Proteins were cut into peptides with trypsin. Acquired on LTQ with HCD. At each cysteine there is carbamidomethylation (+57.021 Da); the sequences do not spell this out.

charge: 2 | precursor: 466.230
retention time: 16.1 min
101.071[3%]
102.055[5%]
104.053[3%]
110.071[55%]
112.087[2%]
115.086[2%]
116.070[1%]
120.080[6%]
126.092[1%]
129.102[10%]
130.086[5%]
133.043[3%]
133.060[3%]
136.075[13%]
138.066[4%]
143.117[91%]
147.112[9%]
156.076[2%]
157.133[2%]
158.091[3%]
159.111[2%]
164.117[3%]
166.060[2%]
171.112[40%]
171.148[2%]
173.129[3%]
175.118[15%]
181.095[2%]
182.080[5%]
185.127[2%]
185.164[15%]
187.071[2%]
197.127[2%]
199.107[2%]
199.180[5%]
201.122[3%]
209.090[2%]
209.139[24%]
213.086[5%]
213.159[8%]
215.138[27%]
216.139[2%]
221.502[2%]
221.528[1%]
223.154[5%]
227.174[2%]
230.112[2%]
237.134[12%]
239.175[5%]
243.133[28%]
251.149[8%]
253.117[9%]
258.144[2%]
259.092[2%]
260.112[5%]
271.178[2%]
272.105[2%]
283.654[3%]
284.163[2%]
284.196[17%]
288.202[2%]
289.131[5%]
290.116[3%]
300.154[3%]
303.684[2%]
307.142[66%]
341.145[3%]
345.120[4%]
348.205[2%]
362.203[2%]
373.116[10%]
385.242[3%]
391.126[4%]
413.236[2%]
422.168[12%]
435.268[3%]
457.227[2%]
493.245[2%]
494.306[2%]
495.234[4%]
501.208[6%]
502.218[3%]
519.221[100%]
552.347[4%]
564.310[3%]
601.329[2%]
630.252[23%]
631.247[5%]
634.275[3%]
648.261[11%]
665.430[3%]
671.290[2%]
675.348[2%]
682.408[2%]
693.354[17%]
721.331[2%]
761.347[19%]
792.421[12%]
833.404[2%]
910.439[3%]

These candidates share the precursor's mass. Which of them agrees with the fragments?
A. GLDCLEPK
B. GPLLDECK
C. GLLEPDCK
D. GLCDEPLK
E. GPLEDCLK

Option C. b and y ions that find a matching peak: 3 for A, 2 for B, 10 for C, 4 for D and 1 for E.

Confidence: very high
Fragment annotation: y1 = 147.112 | y2 = 307.142 | y3 = 422.168 | y4 = 519.221 | y4^2 = 260.112 | y5 = 648.261 | y6 = 761.347 | b2 = 171.112 | b3 = 284.196 | b4 = 413.236 | y1-H2O = 129.102 | y1-NH3 = 130.086 | y2-H2O = 289.131 | y2-NH3 = 290.116 | y4-H2O = 501.208 | y5-H2O = 630.252 | a2 = 143.117 | a4 = 385.242 | parent-H2O^2 = 457.227 | internal LL-CO = 199.180 | internal PD = 213.086 | internal LE-CO = 215.138 | internal LL = 227.174 | internal LE = 243.133 | internal PDC = 373.116 | imm. E = 102.055 | imm. C(cam) = 133.043
Probably co-isolated: HVEEFLR (2+), giving y1 = 175.118 | b2 = 237.134 | y2 = 288.202 | y3 = 435.268 | y4 = 564.310 | y5 = 693.354 | y6 = 792.421